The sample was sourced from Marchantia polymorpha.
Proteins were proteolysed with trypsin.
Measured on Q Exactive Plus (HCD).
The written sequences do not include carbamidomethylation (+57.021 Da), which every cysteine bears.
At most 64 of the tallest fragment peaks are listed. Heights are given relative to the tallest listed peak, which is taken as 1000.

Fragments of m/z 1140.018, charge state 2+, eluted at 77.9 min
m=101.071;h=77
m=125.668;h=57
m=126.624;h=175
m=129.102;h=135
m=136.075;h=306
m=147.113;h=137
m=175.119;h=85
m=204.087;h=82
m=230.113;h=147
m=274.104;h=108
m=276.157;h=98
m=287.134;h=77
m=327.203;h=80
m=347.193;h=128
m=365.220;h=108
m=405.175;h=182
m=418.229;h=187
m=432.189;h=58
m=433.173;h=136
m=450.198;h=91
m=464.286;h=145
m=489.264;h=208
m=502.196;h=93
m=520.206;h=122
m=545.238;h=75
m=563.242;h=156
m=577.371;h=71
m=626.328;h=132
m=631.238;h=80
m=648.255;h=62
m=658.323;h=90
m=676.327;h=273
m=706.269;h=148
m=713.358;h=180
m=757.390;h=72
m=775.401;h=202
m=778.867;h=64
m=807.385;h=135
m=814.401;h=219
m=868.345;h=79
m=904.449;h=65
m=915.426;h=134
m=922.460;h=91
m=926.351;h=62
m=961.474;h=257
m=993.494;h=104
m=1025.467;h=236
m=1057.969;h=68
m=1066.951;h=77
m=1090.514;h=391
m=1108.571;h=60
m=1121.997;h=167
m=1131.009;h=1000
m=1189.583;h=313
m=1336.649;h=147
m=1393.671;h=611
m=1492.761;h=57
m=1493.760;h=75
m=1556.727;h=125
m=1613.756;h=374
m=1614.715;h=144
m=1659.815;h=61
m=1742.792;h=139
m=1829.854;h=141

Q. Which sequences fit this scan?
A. QTGYSEGYGFVEFTSHAAAEK
Reliability: 99%

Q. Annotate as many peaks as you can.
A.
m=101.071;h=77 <a1+>
m=125.668;h=57 <?>
m=126.624;h=175 <?>
m=129.102;h=135 <y1-H2O+>
m=136.075;h=306 <imm. Y>
m=147.113;h=137 <y1+>
m=175.119;h=85 <?>
m=204.087;h=82 <?>
m=230.113;h=147 <b2+>
m=274.104;h=108 <int SEG>
m=276.157;h=98 <y2+>
m=287.134;h=77 <b3+>
m=327.203;h=80 <?>
m=347.193;h=128 <y3+>
m=365.220;h=108 <?>
m=405.175;h=182 <?>
m=418.229;h=187 <y4+>
m=432.189;h=58 <b4-H2O+>
m=433.173;h=136 <b4-NH3+>
m=450.198;h=91 <b4+>
m=464.286;h=145 <?>
m=489.264;h=208 <y5+>
m=502.196;h=93 <?>
m=520.206;h=122 <b5-NH3+>
m=545.238;h=75 <?>
m=563.242;h=156 <?>
m=577.371;h=71 <?>
m=626.328;h=132 <y6+>
m=631.238;h=80 <?>
m=648.255;h=62 <b6-H2O+>
m=658.323;h=90 <?>
m=676.327;h=273 <?>
m=706.269;h=148 <b7-NH3+>
m=713.358;h=180 <y7+>
m=757.390;h=72 <?>
m=775.401;h=202 <?>
m=778.867;h=64 <y14++>
m=807.385;h=135 <y15++>
m=814.401;h=219 <y8+>
m=868.345;h=79 <b8-H2O+>
m=904.449;h=65 <?>
m=915.426;h=134 <y17++>
m=922.460;h=91 <?>
m=926.351;h=62 <b9-NH3+>
m=961.474;h=257 <y9+>
m=993.494;h=104 <?>
m=1025.467;h=236 <y19++>
m=1057.969;h=68 <b20-H2O++>
m=1066.951;h=77 <b20++>
m=1090.514;h=391 <y10+>
m=1108.571;h=60 <?>
m=1121.997;h=167 <?>
m=1131.009;h=1000 <prec-H2O++>
m=1189.583;h=313 <y11+>
m=1336.649;h=147 <y12+>
m=1393.671;h=611 <y13+>
m=1492.761;h=57 <?>
m=1493.760;h=75 <?>
m=1556.727;h=125 <y14+>
m=1613.756;h=374 <y15+>
m=1614.715;h=144 <?>
m=1659.815;h=61 <?>
m=1742.792;h=139 <y16+>
m=1829.854;h=141 <y17+>

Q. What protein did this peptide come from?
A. RRM domain-containing protein (AXG93_3340s1120, A0A176VUG4), residues 86 to 106.

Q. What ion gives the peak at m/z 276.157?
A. The signal at m/z 276.157 corresponds to y2+, namely the last 2 residues (EK), charge 1+.